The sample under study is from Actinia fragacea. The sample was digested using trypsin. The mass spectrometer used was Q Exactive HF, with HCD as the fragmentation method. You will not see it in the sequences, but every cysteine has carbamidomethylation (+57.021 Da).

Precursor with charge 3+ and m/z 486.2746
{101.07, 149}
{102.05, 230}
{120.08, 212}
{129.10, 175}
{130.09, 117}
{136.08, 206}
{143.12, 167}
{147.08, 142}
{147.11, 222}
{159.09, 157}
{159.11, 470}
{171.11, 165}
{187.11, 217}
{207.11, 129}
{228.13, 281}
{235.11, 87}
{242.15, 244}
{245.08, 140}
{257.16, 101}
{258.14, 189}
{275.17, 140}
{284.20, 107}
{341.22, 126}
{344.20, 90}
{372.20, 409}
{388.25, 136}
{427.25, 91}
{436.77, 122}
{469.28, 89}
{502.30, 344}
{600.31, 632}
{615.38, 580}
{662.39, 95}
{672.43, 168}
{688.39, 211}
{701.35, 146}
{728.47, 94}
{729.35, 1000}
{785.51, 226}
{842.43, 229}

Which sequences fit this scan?
RNTLDEILNLQK, very strong, 99%

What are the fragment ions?
147.11 (y1), 275.17 (y2), 388.25 (y3), 502.30 (y4), 615.38 (y5), 728.47 (y6), 372.20 (b3), 600.31 (b5), 729.35 (b6), 842.43 (b7), 129.10 (y1-H2O), 130.09 (y1-NH3), 257.16 (y2-H2O), 258.14 (y2-NH3), 344.20 (a3), 701.35 (a6), 228.13 (int. LN), 242.15 (int. LQ), 245.08 (int. DE), 341.22 (int. ILN), 469.28 (int. LNLQ), 101.07 (Q immonium), 102.05 (E immonium)

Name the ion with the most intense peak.
You are looking at b6 at m/z 729.35, which corresponds to the first 6 residues (RNTLDE), charge 1+.